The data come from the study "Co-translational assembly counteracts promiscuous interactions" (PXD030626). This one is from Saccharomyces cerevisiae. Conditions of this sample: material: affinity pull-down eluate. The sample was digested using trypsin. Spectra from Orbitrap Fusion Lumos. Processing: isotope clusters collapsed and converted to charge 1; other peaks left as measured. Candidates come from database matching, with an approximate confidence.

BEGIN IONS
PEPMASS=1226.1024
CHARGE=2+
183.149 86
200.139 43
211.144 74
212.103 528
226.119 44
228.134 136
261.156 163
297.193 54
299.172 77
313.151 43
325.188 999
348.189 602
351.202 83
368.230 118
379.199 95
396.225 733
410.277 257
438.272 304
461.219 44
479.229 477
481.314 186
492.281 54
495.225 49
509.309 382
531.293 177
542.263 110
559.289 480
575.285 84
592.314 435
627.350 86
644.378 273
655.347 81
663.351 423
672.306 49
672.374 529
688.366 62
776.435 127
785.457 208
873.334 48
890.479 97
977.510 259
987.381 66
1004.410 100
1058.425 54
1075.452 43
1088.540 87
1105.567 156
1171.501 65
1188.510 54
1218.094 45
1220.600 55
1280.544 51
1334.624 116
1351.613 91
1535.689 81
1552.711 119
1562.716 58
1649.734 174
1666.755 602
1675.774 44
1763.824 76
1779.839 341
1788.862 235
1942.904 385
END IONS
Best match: IPNLAYINW(diox)NDQSNLALMSNK
Confidence: high
Elemental formula: C107H167N29O35S
Theoretical neutral mass: 2450.1900 Da
Precursor error: +0.1 ppm
Share of listed intensity explained: 85%
Bonds covered: 17 of 20
Source protein: Nucleoporin NUP82 (NUP82, P40368)
Taxon: Saccharomyces cerevisiae
Precursor neutral mass: 2450.190 Da
Order not shown by the fragments: I1-P2, W9-N10, N20-K21
Fragment assignments:
b3	325.188
int. PNLA	396.225
y3	348.189
y14	1666.755
b6	672.374
int. PN	212.103
int. PNLAY	559.289
y4	479.229
y5	592.314
y6	663.351
y16	1942.904
b5	509.309
y15	1779.839
b4	438.272
a6	644.378
y9	977.510
a4	410.277
b15	1788.862
b7	785.457
a5	481.314
y14-NH3	1649.734
y2	261.156
y10	1105.567
int. NL	228.134
y7	776.435
y13	1552.711
y8	890.479
y10-NH3	1088.540
a2	183.149
y5-NH3	575.285
b6-NH3	655.347
y13-NH3	1535.689
int. NLA	299.172
b2	211.144
y11	1220.600
a3	297.193
b5-NH3	492.281
b14	1675.774
y4-H2O	461.219
int. NL-CO	200.139